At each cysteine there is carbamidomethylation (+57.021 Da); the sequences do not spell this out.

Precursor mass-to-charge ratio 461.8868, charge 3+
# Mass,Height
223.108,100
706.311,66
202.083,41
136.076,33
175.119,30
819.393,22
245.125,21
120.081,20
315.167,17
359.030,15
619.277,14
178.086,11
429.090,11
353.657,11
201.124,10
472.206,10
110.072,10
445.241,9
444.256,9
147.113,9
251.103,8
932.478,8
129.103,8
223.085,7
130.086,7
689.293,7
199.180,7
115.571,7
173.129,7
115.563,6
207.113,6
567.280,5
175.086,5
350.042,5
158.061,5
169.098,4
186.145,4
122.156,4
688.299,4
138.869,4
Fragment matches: y1 +R 175.119, y3 +CH 472.206, y4 +F 619.277, y5 +S 706.311, y5++ 353.657, y6 +L 819.393, y7 +L 932.478, y9++ +SN 567.280, b2 +SY 251.103, y5-H2O 688.299, a2 223.108, LS-CO internal 173.129, LS internal 201.124, SN internal 202.083, SNL internal 315.167, immonium H 110.072, immonium F 120.081, immonium Y 136.076
Assignment: SYSNLLSFCHR
Chance of being right: 99%
Precursor mass error: -1.1 ppm
Intensity explained: 71%
Backbone bonds with an ion: 7 of 10
Source protein: Metaxin-2 (mtx2, Q6WFZ4)
Organism: Danio rerio
Neutral mass: 1382.639 Da
Order taken from the database: S1-Y2, S3-N4, C9-H10

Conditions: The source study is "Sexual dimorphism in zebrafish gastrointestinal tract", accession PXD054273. The biological material was derived from Danio rerio. Recorded for this sample: material: gastrointestinal tract. Proteolysis: trypsin. MS instrument: Q Exactive HF | fragmentation: HCD.